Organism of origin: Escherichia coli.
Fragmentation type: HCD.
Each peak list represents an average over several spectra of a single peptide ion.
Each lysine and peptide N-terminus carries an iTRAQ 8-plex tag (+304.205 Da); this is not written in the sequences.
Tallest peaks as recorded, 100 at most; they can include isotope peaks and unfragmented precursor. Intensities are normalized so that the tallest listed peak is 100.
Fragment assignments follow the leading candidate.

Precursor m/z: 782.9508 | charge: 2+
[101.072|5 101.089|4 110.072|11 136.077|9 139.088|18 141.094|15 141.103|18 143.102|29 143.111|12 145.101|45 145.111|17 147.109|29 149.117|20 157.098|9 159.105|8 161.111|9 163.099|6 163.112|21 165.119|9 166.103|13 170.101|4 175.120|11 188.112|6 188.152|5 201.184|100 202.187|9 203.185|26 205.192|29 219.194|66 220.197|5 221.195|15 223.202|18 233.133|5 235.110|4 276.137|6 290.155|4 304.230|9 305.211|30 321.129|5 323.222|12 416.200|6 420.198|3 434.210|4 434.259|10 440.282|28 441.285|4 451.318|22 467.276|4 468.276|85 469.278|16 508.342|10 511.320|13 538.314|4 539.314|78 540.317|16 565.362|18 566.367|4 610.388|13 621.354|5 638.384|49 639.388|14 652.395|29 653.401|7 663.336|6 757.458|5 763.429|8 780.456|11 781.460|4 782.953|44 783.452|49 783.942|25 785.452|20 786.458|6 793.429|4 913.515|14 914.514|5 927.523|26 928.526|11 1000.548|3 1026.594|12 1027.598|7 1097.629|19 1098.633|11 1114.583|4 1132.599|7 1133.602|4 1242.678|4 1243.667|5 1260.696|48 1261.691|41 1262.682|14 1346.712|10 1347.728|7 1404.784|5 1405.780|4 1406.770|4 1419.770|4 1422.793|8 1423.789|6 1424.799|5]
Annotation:
mz,ion
101.072,immonium Q
136.077,immonium Y
305.211,whole tag
440.282,a1
441.285,a1 isotope
451.318,y1
468.276,b1
469.278,b1 isotope
508.342,y2
511.320,a2
539.314,b2
540.317,b2 isotope
565.362,y3
566.367,y3 isotope
610.388,a3
638.384,b3
639.388,b3 isotope
652.395,y4
653.401,y4 isotope
757.458,a4
763.429,y5-NH3
780.456,y5
781.460,y5 isotope
782.953,prec++
783.452,prec++ isotope
783.942,prec++ 2nd isotope
785.452,b4
786.458,b4 isotope
913.515,b5
914.514,b5 isotope
927.523,y6
928.526,y6 isotope
1000.548,b6
1026.594,y7
1027.598,y7 isotope
1097.629,y8
1098.633,y8 isotope
1114.583,b8
Peptide matches:
#1 YAVFQSGGK: high
Mods: only the fixed ones; Formula: C58[13C]14H113N17[15N]2O19; Calculated mass: 1563.8871 Da; Bonds covered: 8 of 8; From protein: Large ribosomal subunit protein bL21 (rplU, P0AG48); Position in protein: 2-10; Taxon: Escherichia coli; Order taken from the database: none